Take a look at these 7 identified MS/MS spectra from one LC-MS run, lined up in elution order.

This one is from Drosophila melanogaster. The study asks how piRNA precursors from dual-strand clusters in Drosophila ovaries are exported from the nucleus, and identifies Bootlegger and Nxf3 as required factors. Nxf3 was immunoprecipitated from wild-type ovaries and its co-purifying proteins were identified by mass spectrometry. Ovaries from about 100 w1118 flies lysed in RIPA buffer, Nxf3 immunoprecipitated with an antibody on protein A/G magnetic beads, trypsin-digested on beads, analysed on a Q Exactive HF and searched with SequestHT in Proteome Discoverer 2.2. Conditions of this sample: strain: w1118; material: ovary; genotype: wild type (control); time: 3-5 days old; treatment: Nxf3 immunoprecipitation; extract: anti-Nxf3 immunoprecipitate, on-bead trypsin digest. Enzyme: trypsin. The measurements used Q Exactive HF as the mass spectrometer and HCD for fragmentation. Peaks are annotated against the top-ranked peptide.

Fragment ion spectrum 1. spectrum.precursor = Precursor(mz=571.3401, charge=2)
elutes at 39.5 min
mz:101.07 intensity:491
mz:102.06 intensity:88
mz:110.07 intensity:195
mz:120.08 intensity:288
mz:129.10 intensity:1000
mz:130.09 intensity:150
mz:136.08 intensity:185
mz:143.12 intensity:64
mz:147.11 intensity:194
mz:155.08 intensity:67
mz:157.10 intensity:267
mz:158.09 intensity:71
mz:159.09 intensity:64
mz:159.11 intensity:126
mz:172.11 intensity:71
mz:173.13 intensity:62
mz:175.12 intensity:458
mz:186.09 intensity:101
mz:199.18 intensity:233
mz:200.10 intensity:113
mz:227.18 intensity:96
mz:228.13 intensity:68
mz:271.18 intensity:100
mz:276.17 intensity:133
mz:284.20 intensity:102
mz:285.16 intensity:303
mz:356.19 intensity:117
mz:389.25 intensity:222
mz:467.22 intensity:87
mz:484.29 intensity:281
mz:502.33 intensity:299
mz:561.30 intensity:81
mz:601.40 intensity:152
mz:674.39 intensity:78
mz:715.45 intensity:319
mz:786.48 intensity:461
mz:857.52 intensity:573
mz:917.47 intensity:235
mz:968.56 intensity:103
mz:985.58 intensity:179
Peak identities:
175.12,y_1 +R
276.17,y_2 +T
389.25,y_3 +L
502.33,y_4 +L
601.40,y_5 +V
715.45,y_6 +N
786.48,y_7 +A
857.52,y_8 +A
985.58,y_9 +Q
157.10,b_2 +GV
285.16,b_3 +Q
356.19,b_4 +A
158.09,y_1-NH3
968.56,y_9-NH3
484.29,y_9-H2O++
129.10,a_2
172.11,int(QA-CO)
186.09,int(AN)
199.18,int(LL-CO)
200.10,int(QA)
227.18,int(LL)
228.13,int(VQ)
101.07,immonium Q
Potential peptides:
1. GVQAANVLLTR | 0.99

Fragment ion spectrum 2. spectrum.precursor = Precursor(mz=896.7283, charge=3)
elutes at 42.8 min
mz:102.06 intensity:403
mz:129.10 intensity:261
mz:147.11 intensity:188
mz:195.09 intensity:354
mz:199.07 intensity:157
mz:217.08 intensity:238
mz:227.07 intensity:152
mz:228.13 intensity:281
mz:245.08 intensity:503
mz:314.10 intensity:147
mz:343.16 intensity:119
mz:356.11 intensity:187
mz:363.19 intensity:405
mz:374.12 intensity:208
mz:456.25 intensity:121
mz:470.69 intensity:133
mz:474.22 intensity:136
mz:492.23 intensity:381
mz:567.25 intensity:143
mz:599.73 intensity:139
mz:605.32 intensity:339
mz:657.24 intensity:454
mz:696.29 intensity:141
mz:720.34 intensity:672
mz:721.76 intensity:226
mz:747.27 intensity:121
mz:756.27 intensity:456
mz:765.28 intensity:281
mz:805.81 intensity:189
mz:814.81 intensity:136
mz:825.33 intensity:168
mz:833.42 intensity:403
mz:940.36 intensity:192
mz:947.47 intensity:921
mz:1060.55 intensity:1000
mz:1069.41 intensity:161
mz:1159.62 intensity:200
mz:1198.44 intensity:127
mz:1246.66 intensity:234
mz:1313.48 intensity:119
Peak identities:
147.11,y_1 +K
363.19,y_3 +SE
492.23,y_4 +E
605.32,y_5 +I
720.34,y_6 +D
833.42,y_7 +I
947.47,y_8 +N
1060.55,y_9 +L
1159.62,y_10 +V
1246.66,y_11 +S
195.09,b_2 +GH
567.25,b_5 +KED
696.29,b_6 +E
825.33,b_7 +E
940.36,b_8 +D
470.69,b_8++
1069.41,b_9 +E
1198.44,b_10 +E
599.73,b_10++
1313.48,b_11 +D
657.24,b_11++
721.76,b_12++ +E
765.28,b_13++ +S
814.81,b_14++ +V
129.10,y_1-H2O
474.22,y_4-H2O
756.27,b_13-H2O++
805.81,b_14-H2O++
199.07,int(ES-H2O)
217.08,int(ES)
227.07,int(ED-H2O)
228.13,int(LN)
245.08,int(ED)
343.16,int(NID)
356.11,int(EDE-H2O)
374.12,int(EDE)
102.06,immonium E
Potential peptides:
1. GHKEDEEDEEDESVLNIDIESEK | 0.99

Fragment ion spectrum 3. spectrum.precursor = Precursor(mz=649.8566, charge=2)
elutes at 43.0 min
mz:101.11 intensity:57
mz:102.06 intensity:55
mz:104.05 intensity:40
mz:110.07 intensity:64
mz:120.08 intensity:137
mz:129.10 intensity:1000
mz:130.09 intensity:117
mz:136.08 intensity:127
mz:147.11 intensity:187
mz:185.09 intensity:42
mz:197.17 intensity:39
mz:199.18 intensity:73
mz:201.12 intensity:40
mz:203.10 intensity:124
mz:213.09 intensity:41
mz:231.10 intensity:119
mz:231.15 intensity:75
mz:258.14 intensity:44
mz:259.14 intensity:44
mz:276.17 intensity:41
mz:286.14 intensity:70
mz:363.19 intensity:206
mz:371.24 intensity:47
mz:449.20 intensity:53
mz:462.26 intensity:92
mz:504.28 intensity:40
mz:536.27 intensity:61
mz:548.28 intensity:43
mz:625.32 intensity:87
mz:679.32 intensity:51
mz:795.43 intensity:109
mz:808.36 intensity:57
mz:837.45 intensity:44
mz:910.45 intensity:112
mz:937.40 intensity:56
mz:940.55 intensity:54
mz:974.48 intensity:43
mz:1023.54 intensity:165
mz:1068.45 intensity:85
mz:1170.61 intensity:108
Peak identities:
147.11,y_1 +K
363.19,y_3 +SE
462.26,y_4 +V
625.32,y_5 +Y
795.43,y_7 +GL
910.45,y_8 +D
1170.61,y_10 +FL
276.17,b_2 +KF
504.28,b_4 +LD
837.45,b_7 +GLY
129.10,y_1-H2O
130.09,y_1-NH3
258.14,y_2-H2O
259.14,b_2-NH3
371.24,b_3-H2O
101.11,a_1
286.14,int(LDG)
449.20,int(DGLY)
102.06,immonium E
120.08,immonium F
136.08,immonium Y
Potential peptides:
1. KFLDGLYVSEK | 0.99

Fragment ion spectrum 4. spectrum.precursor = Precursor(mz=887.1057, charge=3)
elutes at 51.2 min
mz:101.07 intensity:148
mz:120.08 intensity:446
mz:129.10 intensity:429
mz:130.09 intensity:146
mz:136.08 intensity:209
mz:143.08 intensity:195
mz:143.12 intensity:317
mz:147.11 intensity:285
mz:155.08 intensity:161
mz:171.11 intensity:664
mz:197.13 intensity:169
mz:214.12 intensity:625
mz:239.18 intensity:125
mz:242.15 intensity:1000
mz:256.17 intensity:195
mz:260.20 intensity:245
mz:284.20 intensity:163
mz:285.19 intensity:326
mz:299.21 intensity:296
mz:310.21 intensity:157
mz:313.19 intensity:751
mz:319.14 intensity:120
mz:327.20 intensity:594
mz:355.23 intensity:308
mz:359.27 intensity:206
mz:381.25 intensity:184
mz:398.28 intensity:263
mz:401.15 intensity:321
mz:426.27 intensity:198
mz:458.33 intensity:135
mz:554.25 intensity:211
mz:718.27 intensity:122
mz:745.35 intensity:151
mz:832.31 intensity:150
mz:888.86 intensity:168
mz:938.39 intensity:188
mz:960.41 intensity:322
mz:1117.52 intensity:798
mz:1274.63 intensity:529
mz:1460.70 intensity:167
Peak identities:
147.11,y_1 +K
260.20,y_2 +L
359.27,y_3 +V
458.33,y_4 +V
1274.63,y_11
1117.52,y_20++
171.11,b_2 +VA
242.15,b_3 +A
313.19,b_4 +A
426.27,b_5 +L
129.10,y_1-H2O
130.09,y_1-NH3
143.12,a_2
285.19,a_4
398.28,a_5
143.08,int(AA)
155.08,int(PG)
214.12,int(AAA)
256.17,int(AAL)
327.20,int(AAAL)
401.15,int(PGMD)
101.07,immonium Q
Potential peptides:
1. VAAALPGMDSTENKPSEDMQEVVLK | 0.90

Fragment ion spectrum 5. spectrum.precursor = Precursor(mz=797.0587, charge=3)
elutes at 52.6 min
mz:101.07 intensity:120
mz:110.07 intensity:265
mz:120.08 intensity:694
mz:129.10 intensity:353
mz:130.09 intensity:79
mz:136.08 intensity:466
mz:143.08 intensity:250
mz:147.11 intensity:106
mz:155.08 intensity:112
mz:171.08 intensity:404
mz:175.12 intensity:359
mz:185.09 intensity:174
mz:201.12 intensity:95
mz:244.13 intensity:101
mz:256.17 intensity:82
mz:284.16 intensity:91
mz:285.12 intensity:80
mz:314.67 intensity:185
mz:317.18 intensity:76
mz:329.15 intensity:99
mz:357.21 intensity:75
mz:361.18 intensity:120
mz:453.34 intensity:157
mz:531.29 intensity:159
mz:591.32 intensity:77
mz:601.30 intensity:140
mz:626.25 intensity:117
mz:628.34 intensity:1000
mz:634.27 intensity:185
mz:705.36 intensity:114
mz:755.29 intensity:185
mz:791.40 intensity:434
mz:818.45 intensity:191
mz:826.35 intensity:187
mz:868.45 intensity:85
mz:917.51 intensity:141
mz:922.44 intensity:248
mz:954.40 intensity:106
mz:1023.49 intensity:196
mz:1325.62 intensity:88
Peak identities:
175.12,y_1 +R
361.18,y_3 +AD
531.29,y_5 +GI
628.34,y_6 +P
314.67,y_6++
791.40,y_7 +Y
922.44,y_8 +M
1023.49,y_9 +T
1325.62,y_13
244.13,b_2 +KD
357.21,b_3 +L
591.32,b_5 +YA
705.36,b_6 +N
818.45,b_7 +I
917.51,b_8 +V
155.08,int(PG)
136.08,immonium Y
Potential peptides:
1. KDLYANIVM[Oxidation]SGGTTMYPGIADR | 0.99

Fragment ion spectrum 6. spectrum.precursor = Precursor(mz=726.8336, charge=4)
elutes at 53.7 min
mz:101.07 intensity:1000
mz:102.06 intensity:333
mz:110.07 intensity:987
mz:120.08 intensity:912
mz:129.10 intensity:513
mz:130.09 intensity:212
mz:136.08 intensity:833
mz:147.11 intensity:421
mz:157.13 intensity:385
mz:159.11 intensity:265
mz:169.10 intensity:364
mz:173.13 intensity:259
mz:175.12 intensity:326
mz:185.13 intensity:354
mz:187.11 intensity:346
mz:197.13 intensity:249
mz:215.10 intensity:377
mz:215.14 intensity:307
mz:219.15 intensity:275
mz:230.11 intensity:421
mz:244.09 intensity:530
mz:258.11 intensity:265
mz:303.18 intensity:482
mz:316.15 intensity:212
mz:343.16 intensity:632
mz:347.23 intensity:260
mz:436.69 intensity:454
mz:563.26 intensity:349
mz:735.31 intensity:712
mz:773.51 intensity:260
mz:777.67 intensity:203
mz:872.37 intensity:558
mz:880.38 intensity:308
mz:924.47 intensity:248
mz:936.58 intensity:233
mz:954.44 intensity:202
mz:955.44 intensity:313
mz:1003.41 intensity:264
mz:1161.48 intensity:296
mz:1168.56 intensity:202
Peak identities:
175.12,y_1 +R
303.18,y_2 +Q
563.26,y_4 +ME
735.31,y_6 +GD
872.37,y_7 +H
436.69,y_7++
1003.41,y_8 +M
1161.48,y_10 +SA
880.38,y_15++
215.10,b_2 +VD
343.16,b_3 +Q
187.11,a_2
197.13,int(LT-H2O)
215.14,int(LT)
230.11,int(TQ)
244.09,int(DQ)
258.11,int(QE)
101.07,immonium Q
102.06,immonium E
110.07,immonium H
120.08,immonium F
Potential peptides:
1. VDQLTQEMSIHNFTVSAMHGDMEQR | 0.90

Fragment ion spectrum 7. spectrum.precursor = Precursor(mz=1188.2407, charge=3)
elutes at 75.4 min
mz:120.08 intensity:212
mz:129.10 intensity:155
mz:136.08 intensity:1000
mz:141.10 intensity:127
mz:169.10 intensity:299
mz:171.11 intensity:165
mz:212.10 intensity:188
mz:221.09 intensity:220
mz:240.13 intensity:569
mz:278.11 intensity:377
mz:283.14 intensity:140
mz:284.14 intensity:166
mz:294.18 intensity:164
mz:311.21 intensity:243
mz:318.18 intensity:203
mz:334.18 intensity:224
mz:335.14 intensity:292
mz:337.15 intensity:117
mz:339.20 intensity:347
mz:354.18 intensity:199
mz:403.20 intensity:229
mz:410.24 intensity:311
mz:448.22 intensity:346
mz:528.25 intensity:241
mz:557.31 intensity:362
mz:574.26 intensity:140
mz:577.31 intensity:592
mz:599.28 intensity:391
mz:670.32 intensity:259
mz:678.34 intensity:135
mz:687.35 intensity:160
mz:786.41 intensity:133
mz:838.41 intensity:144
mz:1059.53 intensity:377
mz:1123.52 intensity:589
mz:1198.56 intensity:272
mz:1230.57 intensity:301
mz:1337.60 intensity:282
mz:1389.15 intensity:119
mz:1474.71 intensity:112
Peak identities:
294.18,y_2 +FK
577.31,y_4 +PW
1123.52,y_9
1230.57,y_21++
1389.15,y_24++ +AFV
171.11,b_2 +IG
334.18,b_3 +Y
448.22,b_4 +N
687.35,b_7 +PAA
786.41,b_8 +V
129.10,y_1-H2O
1059.53,y_9-CH4SO
1198.56,y_21-CH4SO++
528.25,b_5-NH3
599.28,b_6-NH3
670.32,b_7-NH3
141.10,int(PA-CO)
169.10,int(PA)
212.10,int(NP)
221.09,int(GY)
240.13,int(PAA)
278.11,int(YN)
283.14,int(NPA)
284.14,int(PW)
318.18,int(VAF)
335.14,int(GYN)
339.20,int(PAAV)
354.18,int(NPAA)
410.24,int(PAAVA)
557.31,int(PAAVAF)
678.34,int(PISGWH)
120.08,immonium F
136.08,immonium Y
Potential peptides:
1. IGYNPAAVAFVPISGWHGDNMLEPSTNM[Oxidation]PWFK | 0.90